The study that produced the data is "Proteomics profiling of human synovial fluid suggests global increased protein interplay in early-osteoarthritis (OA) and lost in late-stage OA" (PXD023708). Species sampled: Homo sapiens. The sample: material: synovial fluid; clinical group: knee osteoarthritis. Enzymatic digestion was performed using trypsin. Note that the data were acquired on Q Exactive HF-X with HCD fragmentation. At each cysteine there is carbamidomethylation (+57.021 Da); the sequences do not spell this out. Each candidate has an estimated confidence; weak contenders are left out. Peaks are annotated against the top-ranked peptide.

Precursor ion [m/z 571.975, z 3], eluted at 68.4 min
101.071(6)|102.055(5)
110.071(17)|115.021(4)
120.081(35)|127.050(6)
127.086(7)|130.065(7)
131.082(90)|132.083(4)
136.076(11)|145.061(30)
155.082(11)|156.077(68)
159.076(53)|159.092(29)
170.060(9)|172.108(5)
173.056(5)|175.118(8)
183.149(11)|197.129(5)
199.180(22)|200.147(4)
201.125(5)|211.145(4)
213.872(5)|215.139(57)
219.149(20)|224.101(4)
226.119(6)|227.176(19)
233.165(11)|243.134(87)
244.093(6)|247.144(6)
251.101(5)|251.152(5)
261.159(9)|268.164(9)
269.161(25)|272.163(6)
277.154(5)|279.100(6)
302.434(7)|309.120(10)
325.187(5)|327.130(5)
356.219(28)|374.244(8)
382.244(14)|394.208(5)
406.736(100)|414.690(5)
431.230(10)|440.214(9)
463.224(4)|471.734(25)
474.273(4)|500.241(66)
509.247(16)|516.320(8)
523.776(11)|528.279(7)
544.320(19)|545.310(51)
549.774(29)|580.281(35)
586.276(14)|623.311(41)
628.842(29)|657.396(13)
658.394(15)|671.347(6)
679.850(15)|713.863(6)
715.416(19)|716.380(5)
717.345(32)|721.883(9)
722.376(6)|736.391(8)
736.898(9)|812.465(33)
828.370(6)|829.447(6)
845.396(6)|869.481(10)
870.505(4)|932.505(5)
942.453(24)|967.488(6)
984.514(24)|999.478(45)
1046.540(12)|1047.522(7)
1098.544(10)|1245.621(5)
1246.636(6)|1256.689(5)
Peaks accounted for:
101.071	immonium Q
102.055	immonium E
110.071	immonium H
120.081	immonium F
136.076	immonium Y
175.118	y1+
215.139	a2+
243.134	b2+
356.219	b3+
374.244	internal LIF
414.690	y7-NH3++
463.224	y8-NH3++
471.734	y8++
500.241	y9++
509.247	y4+
549.774	y10++
580.281	y5+
623.311	y11++
671.347	y12-NH3++
679.850	y12++
717.345	y6+
736.391	y13++
736.898	y13++ iso1
828.370	y7-NH3+
845.396	y7+
942.453	y8+
999.478	y9+
1098.544	y10+
1245.621	y11+
Putative peptide: LELIFVGPQHAGNYR
Certainty: confident, 99%
Formula: C79H120N22O21
Calculated monoisotopic mass: 1712.8998 Da
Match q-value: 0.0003
Source protein: Alpha-1B-glycoprotein (A1BG, P04217)
Location: 455-469
Cleavage: one end was not made by the enzyme